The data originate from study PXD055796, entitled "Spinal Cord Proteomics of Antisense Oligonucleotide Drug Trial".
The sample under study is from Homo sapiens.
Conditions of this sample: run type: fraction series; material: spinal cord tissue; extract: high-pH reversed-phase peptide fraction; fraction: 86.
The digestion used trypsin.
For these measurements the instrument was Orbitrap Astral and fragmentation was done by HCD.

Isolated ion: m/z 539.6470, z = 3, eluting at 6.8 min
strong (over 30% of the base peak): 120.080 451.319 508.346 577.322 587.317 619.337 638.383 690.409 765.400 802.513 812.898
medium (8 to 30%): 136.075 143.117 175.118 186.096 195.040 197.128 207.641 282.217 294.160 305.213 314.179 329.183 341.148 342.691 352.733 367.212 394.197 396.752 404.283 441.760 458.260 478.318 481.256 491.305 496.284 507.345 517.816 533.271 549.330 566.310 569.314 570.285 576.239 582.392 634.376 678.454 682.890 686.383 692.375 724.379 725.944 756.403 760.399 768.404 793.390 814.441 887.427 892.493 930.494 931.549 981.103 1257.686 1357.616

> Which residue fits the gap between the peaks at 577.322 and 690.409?
The gap comes to 113.087. The residue that fits is leucine or isoleucine (L/I), residue mass 113.084.

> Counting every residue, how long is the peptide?
The peptide is 12 residues long.

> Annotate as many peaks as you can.
175.118 y1
587.317 y5
294.160 y5^2
686.383 y6
814.441 y7
577.322 b3
690.409 b4
931.549 b6
570.285 y5-NH3
549.330 a3
305.213 whole tag

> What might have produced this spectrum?
[TMTpro]-QGSLIQVPSVER
Certainty: confident, 99%

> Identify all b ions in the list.
b3, b4 and b6.